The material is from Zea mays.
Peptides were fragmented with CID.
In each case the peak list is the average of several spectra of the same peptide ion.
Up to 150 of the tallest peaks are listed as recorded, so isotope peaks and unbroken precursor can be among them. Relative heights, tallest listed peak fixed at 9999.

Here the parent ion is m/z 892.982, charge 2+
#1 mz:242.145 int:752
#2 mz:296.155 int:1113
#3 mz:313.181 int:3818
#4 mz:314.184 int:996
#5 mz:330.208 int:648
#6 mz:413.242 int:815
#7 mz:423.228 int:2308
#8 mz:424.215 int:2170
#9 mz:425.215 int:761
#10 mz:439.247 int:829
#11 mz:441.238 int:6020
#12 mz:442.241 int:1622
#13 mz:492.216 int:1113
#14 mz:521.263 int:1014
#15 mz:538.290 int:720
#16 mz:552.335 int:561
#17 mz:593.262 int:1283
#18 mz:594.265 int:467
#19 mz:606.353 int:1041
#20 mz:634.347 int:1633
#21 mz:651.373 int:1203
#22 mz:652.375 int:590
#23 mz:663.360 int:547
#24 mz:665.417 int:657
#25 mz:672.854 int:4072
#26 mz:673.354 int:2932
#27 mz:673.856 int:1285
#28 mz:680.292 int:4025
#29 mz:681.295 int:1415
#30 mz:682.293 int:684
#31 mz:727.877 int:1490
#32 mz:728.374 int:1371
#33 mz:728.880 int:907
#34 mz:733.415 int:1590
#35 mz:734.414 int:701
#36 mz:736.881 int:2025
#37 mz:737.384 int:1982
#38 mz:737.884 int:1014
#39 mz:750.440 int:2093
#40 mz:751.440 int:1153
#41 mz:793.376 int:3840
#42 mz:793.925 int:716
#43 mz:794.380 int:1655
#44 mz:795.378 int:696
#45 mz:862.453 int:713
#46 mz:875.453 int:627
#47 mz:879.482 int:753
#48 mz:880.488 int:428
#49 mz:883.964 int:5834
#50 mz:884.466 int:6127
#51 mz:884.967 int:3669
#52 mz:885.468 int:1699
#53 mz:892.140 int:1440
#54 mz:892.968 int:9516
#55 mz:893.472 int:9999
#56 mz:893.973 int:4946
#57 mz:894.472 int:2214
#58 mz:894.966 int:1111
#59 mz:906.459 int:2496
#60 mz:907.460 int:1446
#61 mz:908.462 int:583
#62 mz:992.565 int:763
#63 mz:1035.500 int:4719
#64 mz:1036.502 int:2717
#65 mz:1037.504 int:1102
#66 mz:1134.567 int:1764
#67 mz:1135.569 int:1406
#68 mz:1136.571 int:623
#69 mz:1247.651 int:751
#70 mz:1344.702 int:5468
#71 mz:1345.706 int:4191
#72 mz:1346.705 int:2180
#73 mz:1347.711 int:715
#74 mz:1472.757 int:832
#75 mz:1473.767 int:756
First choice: QAIQPLVEILSTGMER - 0.99
PTMs: none
Matched intensity: 96%
Bond coverage: 10 of 15
Ion assignments: 242.145 is internal-IQ, 296.155 is b(3)-NH3+, 313.181 is b(3)+, 314.184 is b(3)+ isotope, 413.242 is a(4)+, 423.228 is b(4)-H2O+, 424.215 is b(4)-NH3+, 425.215 is b(4)-NH3+ isotope, 439.247 is internal-PLVE, 441.238 is b(4)+, 442.241 is b(4)+ isotope, 492.216 is y(4)+, 521.263 is b(5)-NH3+, 538.290 is b(5)+, 552.335 is internal-PLVEI, 593.262 is y(5)+, 594.265 is y(5)+ isotope, 634.347 is b(6)-NH3+, 651.373 is b(6)+, 652.375 is b(6)+ isotope, 665.417 is internal-PLVEIL, 672.854 is y(12)++, 673.354 is y(12)++ isotope, 673.856 is y(12)++ 2nd isotope, 680.292 is y(6)+, 681.295 is y(6)+ isotope, 682.293 is y(6)+ 2nd isotope, 727.877 is y(13)-H2O++, 728.374 is y(13)-H2O++ isotope, 728.880 is y(13)-H2O++ 2nd isotope, 733.415 is b(7)-NH3+, 734.414 is b(7)-NH3+ isotope, 736.881 is y(13)++, 737.384 is y(13)++ isotope, 737.884 is y(13)++ 2nd isotope, 750.440 is b(7)+, 751.440 is b(7)+ isotope, 793.376 is y(7)+, 794.380 is y(7)+ isotope, 795.378 is y(7)+ 2nd isotope, 862.453 is b(8)-NH3+, 879.482 is b(8)+, 880.488 is b(8)+ isotope, 883.964 is precursor-H2O++, 884.466 is precursor-H2O++ isotope, 884.967 is precursor-H2O++ 2nd isotope, 885.468 is precursor-H2O++ 3rd isotope, 892.968 is precursor++, 893.472 is precursor++ isotope, 893.973 is precursor++ 2nd isotope, 894.472 is precursor++ 3rd isotope, 906.459 is y(8)+, 907.460 is y(8)+ isotope, 908.462 is y(8)+ 2nd isotope, 992.565 is b(9)+, 1035.500 is y(9)+, 1036.502 is y(9)+ isotope, 1037.504 is y(9)+ 2nd isotope, 1134.567 is y(10)+, 1135.569 is y(10)+ isotope, 1136.571 is y(10)+ 2nd isotope, 1247.651 is y(11)+, 1344.702 is y(12)+, 1345.706 is y(12)+ isotope, 1346.705 is y(12)+ 2nd isotope, 1347.711 is y(12)+ 3rd isotope, 1472.757 is y(13)+, 1473.767 is y(13)+ isotope